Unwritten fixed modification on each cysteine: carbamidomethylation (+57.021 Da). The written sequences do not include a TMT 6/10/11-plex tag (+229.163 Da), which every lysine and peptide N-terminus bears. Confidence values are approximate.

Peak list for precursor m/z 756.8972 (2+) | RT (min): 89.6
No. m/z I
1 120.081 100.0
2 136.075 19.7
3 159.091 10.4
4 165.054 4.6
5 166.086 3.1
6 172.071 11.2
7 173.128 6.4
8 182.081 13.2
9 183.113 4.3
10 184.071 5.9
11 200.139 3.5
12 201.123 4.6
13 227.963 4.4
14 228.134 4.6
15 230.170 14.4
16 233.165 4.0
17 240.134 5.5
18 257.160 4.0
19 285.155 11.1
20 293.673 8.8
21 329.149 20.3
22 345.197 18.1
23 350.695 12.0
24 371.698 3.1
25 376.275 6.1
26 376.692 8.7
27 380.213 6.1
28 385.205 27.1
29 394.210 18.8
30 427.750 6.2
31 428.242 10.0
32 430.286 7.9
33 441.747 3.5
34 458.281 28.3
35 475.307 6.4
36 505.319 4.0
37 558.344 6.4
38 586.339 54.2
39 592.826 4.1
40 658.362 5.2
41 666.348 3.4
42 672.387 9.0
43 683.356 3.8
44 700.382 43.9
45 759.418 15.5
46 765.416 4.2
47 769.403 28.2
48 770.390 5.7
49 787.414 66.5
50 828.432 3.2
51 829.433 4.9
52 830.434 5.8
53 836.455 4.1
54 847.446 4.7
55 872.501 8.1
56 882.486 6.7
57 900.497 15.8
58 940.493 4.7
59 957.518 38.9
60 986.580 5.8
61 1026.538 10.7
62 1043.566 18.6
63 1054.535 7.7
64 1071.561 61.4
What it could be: {"DLQNSLGNIFY": "99%"}
Mods: only the fixed ones
Theoretical neutral mass: 1511.7823 Da
Cleavages seen: 10 of 10
Precursor neutral mass: 1511.780 Da
Stretches of unproven order: none
Matched peaks:
* 120.081 = immonium F
* 136.075 = immonium Y
* 172.071 = int(GN)
* 173.128 = int(SL-CO)
* 182.081 = y(1)
* 183.113 = int(SL-H2O)
* 200.139 = int(NI-CO)
* 201.123 = int(SL)
* 228.134 = int(NI)
* 230.170 = tag ion
* 285.155 = int(LGN)
* 329.149 = y(2)
* 345.197 = b(1)
* 430.286 = a(2)
* 458.281 = b(2)
* 558.344 = a(3)
* 586.339 = b(3)
* 672.387 = a(4)
* 683.356 = b(4)-NH3
* 700.382 = b(4)
* 759.418 = a(5)
* 769.403 = b(5)-H2O
* 770.390 = b(5)-NH3
* 787.414 = b(5)
* 872.501 = a(6)
* 882.486 = b(6)-H2O
* 900.497 = b(6)
* 940.493 = b(7)-NH3
* 957.518 = b(7)
* 1043.566 = a(8)
* 1054.535 = b(8)-NH3
* 1071.561 = b(8)

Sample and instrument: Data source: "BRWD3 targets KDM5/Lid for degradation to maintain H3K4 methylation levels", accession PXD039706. In terms of species, the sample is from Drosophila melanogaster. Sample details: material: embryos; time: 18-24 h after egg laying; extract: anti-HA immunoprecipitation; mixed conditions: BRWD3-HA IP and Oregon-R control IP, 3 replicates each. The peptides come from proteins digested with trypsin. Peptides were fragmented with HCD and the spectra were recorded on Orbitrap Fusion.